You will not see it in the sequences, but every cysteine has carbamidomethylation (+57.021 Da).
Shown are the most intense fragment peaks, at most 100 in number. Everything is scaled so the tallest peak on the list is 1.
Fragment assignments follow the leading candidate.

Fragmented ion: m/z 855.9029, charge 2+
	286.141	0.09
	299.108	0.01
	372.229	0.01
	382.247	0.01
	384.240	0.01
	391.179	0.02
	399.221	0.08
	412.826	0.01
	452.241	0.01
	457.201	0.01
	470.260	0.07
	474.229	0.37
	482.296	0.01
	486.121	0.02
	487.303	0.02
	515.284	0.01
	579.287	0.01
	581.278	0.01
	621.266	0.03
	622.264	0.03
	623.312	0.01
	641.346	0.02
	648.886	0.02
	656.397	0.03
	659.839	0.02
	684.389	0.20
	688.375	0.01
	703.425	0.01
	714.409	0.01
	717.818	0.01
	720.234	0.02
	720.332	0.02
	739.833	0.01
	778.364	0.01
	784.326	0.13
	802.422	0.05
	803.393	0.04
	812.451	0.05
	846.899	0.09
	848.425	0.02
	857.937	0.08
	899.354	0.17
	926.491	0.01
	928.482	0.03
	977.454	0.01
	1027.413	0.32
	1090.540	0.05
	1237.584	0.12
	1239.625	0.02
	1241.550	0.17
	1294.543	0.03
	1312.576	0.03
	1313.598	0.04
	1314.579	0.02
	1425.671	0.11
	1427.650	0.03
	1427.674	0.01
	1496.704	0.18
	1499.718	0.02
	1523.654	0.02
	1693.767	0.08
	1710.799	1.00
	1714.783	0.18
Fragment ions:
286.141  b3
399.221  b4
452.241  b5-H2O
457.201  y4-NH3
470.260  b5
474.229  y4
621.266  y5
656.397  a6
684.389  b6
720.332  y6-CH4SO
784.326  y6
812.451  b7
846.899  precursor-H2O(2+)
899.354  y7
1027.413  y8
1090.540  b9
1237.584  b10
1241.550  y9
1312.576  y10
1425.671  y11
1496.704  y12
1710.799  precursor
Best match: DVALAK[+86.0368]QDYM[+15.9949]PSDR
Confidence: 90%
Precursor error: -1.1 ppm
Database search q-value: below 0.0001
Organism: Mus musculus

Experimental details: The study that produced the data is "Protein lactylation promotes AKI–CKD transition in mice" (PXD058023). The sample was sourced from Mus musculus. Recorded for this sample: material: kidney. The sample was digested using trypsin. MS/MS acquired on timsTOF Pro. Note that fragments of known charge are reported as if singly charged.